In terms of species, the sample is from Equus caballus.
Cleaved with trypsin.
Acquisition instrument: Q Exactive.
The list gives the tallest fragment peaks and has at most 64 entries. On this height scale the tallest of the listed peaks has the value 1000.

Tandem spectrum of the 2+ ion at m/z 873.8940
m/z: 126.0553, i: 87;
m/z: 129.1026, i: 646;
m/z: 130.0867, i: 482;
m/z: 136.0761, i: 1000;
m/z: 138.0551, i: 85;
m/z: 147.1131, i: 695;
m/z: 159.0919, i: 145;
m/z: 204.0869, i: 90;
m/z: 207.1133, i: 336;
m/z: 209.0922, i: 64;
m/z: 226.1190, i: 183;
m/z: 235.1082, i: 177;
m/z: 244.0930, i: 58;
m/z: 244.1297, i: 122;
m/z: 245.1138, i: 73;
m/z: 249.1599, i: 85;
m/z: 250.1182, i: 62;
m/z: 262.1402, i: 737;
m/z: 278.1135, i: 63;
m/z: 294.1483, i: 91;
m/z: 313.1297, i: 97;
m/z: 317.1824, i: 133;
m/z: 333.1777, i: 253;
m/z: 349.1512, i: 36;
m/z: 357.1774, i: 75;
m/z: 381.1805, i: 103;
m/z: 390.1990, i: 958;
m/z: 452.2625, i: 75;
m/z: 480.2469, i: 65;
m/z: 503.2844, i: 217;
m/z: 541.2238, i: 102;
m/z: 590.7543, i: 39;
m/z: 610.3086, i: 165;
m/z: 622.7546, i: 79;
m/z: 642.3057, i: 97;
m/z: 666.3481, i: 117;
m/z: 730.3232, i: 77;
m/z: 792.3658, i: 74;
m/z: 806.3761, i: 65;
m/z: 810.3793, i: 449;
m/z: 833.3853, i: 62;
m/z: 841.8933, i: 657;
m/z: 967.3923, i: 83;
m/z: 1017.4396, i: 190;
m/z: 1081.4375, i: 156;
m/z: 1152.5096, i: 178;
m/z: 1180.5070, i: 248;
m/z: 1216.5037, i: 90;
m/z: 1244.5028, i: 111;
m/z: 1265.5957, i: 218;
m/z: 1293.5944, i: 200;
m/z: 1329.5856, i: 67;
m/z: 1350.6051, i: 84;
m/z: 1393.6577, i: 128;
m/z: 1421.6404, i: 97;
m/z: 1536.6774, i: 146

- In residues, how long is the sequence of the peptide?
  Its length is 15 residues.

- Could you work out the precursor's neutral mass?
  1745.773 Da = 2 × (m/z − 1.00728).

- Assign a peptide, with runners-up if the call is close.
  AYNDM(+15.99)REANYIGADK
Confidence in the match: firm
Other possibilities: -

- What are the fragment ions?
  129.1026  y1-H2O
130.0867  y1-NH3
136.0761  Imm-Y
147.1131  y1
207.1133  a2
235.1082  b2
244.0930  int. GAD
244.1297  y2-H2O
245.1138  y2-NH3
250.1182  int. YN-CO
262.1402  y2
278.1135  int. YN
333.1777  y3
349.1512  b3
357.1774  int. IGAD
390.1990  y4
503.2844  y5
541.2238  b9²⁺
610.3086  y11-CH4SO²⁺
622.7546  b10²⁺
642.3057  y11²⁺
666.3481  y6
841.8933  parent-CH4SO²⁺
967.3923  b8
1017.4396  b9-CH4SO
1081.4375  b9
1180.5070  b10-CH4SO
1216.5037  a10
1244.5028  b10
1265.5957  y11-H2O
1293.5944  b11-CH4SO
1350.6051  b12-CH4SO
1421.6404  b13-CH4SO
1536.6774  b14-CH4SO

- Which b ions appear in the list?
  b2, b3, b8, b9 and b10.